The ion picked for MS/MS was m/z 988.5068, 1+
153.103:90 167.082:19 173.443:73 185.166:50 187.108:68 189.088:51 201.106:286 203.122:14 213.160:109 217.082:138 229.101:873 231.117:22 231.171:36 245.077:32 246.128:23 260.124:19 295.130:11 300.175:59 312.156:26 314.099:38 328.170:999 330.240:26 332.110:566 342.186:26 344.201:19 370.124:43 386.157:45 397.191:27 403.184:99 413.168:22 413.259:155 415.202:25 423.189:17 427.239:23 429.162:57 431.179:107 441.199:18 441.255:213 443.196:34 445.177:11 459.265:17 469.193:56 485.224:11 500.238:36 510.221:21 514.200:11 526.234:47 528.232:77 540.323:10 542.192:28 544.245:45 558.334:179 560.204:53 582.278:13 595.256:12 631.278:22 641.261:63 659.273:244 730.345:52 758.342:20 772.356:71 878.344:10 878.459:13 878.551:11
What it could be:
* SEDVPMVLV, probability 99%
Elemental formula: C43H73N9O15S
Precursor error: +4.9 ppm
Matched intensity: 56%
Protein: GTPase KRas (KRAS, P01116)
Position in protein: 106-114
Protein's organism: Homo sapiens
Matched peaks:
a2: 189.088
y2-H2O: 213.160
b2: 217.082
y2: 231.171
internal-DVP: 312.156
internal-VPM: 328.170
y3: 330.240
b3: 332.110
internal-MVL: 344.201
a4: 403.184
b4-H2O: 413.168
internal-VPMV: 427.239
b4: 431.179
internal-EDVP: 441.199
internal-PMVL: 441.255
internal-DVPM: 443.196
a5: 500.238
b5-H2O: 510.221
b5: 528.232
y5: 558.334
a6: 631.278
b6-H2O: 641.261
b6: 659.273
a7: 730.345
b7: 758.342

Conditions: Biological source: Homo sapiens. These peptides were analyzed without prior protease digestion. The mass spectrometer used for acquisition was Orbitrap Fusion.